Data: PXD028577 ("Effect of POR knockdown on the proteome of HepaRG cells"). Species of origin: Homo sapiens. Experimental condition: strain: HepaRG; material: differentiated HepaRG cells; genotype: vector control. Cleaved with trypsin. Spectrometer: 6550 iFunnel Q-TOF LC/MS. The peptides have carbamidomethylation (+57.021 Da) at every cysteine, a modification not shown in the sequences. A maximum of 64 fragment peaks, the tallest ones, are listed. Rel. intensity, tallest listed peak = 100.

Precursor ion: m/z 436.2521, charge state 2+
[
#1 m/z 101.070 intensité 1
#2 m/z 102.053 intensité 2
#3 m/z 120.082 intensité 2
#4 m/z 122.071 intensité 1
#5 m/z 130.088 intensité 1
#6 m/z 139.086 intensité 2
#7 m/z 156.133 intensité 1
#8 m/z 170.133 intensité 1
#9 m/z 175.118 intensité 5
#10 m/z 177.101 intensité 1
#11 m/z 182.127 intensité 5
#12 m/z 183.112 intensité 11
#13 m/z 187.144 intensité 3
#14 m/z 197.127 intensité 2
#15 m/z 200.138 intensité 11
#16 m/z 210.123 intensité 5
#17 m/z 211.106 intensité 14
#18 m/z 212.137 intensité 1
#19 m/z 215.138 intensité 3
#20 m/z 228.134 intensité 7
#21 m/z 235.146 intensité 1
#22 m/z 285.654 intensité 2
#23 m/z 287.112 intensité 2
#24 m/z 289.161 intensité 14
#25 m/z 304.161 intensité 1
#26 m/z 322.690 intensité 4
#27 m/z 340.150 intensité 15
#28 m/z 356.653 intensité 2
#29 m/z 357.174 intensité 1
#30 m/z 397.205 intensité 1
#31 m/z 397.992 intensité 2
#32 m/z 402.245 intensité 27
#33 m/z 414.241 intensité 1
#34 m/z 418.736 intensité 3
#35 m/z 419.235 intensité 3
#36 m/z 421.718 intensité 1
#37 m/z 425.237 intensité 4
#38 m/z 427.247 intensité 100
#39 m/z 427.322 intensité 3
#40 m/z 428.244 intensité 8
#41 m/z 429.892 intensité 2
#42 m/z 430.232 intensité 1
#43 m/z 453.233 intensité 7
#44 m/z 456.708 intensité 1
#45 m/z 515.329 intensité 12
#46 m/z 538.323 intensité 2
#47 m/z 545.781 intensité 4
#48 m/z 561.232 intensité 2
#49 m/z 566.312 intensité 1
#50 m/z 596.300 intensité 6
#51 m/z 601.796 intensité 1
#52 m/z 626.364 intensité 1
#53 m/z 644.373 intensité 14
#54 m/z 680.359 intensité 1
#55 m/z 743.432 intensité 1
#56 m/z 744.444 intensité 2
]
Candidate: no confident match
Precursor neutral mass: 870.490 Da